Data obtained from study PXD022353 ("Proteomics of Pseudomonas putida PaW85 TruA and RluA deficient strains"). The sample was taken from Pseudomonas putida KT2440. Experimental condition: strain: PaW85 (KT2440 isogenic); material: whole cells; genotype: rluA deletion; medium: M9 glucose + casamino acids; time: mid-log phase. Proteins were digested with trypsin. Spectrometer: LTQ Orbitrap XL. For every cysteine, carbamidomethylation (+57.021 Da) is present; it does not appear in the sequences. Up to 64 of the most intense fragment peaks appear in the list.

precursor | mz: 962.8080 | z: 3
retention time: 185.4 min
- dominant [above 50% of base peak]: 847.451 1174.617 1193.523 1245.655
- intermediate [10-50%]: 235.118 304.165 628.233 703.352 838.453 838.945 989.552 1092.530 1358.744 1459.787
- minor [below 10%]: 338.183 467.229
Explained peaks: 235.118 (internal HP); 304.165 (b3); 467.229 (b4); 703.352 (b6); 838.453 (y16-H2O^2); 838.945 (y16-NH3^2); 847.451 (y16^2); 989.552 (y9); 1092.530 (y20^2); 1174.617 (y11); 1193.523 (b10); 1245.655 (y12); 1358.744 (y13); 1459.787 (y14)
ID: GFVYVHPYDDPHTIAGQGTVAMEILR (0.90)
Molecular formula: C131H196N34O38S
Calculated monoisotopic mass: 2885.4170 Da
Precursor mass error: -5.2 ppm
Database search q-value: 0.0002
Protein: L-threonine dehydratase (ilvA-II, Q88CN1)
Position in protein: 139-164
Species: Pseudomonas putida
Measured neutral mass: 2885.402 Da
Order taken from the database: G1-V3, V5-H6, P7-D10, P11-H12, G16-Q17, G18-R26